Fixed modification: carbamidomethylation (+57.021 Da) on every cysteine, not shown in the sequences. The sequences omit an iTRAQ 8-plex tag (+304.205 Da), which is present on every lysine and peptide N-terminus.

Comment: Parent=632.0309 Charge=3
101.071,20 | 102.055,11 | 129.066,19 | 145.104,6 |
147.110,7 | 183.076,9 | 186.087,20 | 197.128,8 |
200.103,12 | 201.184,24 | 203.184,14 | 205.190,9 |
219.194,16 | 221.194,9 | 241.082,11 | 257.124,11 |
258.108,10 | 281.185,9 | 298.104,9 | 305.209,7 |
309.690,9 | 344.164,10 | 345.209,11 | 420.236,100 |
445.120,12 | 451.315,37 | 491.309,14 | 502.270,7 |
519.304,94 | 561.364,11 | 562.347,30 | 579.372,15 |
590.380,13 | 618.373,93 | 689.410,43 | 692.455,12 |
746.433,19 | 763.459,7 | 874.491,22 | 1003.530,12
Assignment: DVVAGQEAQIQK
Probability correct: 0.99
Monoisotopic mass: 1893.0781 Da | Error: -3.8 ppm | Backbone bonds with an ion: 10 of 11 | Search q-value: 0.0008 | Neutral mass: 1893.071 Da | Residues the ladder does not order: A8-Q9
Annotated peaks:
101.071,20 "immonium Q" | 102.055,11 "immonium E" | 129.066,19 "int. AG" | 145.104,6 "?" |
147.110,7 "?" | 183.076,9 "?" | 186.087,20 "int. GQ" | 197.128,8 "?" |
200.103,12 "int. AQ" | 201.184,24 "?" | 203.184,14 "?" | 205.190,9 "?" |
219.194,16 "?" | 221.194,9 "?" | 241.082,11 "?" | 257.124,11 "int. AGQ" |
258.108,10 "int. QE" | 281.185,9 "?" | 298.104,9 "?" | 305.209,7 "cleaved tag" |
309.690,9 "?" | 344.164,10 "?" | 345.209,11 "?" | 420.236,100 "b1" |
445.120,12 "?" | 451.315,37 "y1" | 491.309,14 "a2" | 502.270,7 "?" |
519.304,94 "b2" | 561.364,11 "y2-H2O" | 562.347,30 "y2-NH3" | 579.372,15 "y2" |
590.380,13 "a3" | 618.373,93 "b3" | 689.410,43 "b4" | 692.455,12 "y3" |
746.433,19 "b5" | 763.459,7 "?" | 874.491,22 "b6" | 1003.530,12 "b7"

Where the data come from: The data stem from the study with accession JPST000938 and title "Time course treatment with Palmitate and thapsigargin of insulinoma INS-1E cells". The sample is from Rattus rattus. Protein digestion was performed with trypsin. MS/MS on LTQ Orbitrap Velos, fragmentation by HCD.